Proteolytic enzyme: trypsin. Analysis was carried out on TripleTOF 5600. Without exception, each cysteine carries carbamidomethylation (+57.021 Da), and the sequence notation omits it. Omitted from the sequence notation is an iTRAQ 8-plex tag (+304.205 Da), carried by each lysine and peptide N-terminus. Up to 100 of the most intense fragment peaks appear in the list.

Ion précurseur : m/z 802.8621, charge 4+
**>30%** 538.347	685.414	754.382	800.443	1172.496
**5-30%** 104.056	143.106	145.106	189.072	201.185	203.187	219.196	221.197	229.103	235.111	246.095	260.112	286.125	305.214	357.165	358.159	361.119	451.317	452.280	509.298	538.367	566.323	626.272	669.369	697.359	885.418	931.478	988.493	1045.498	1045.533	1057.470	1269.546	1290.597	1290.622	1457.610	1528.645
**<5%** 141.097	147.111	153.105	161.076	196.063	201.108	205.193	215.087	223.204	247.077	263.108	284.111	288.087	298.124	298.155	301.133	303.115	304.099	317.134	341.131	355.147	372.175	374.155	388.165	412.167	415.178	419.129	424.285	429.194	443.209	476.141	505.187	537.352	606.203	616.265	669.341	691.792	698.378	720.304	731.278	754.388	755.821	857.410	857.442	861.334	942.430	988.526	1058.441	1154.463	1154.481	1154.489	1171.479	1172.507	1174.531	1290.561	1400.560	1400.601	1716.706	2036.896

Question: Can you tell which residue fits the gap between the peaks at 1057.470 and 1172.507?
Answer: The observed gap, 115.037, agrees with the residue mass of aspartate (D), 115.027.

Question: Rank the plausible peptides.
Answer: FGGMGMGDDPMGAMGAMGGMGGMDFSK
How sure: 99%
Alternatives: none

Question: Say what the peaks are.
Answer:
- imm(M), 104.056
- tag ion, 305.214
- a1, 424.285
- y1, 451.317
- b1, 452.280
- b2, 509.298
- y2, 538.347
- b3, 566.323
- a4, 669.369
- y3, 685.414
- b4, 697.359
- b5, 754.388
- y4, 800.443
- b6, 885.418
- y5, 931.478
- b7, 942.430
- y6, 988.493
- y7, 1045.533
- b8, 1057.470
- b9-H2O, 1154.489
- b9, 1172.507
- b10, 1269.546
- y10, 1290.622
- b11, 1400.601
- b12, 1457.610
- b13, 1528.645
- b15, 1716.706
- y18, 2036.896

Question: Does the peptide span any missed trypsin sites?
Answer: None were missed.

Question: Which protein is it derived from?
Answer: Co-chaperone protein p23 (Ahy_A06g027034, A0A445CMF2), residues 130 to 156 (other genes whose proteins hold it: 1).

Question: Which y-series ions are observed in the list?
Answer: y1, y2, y3, y4, y5, y6, y7, y10 and y18.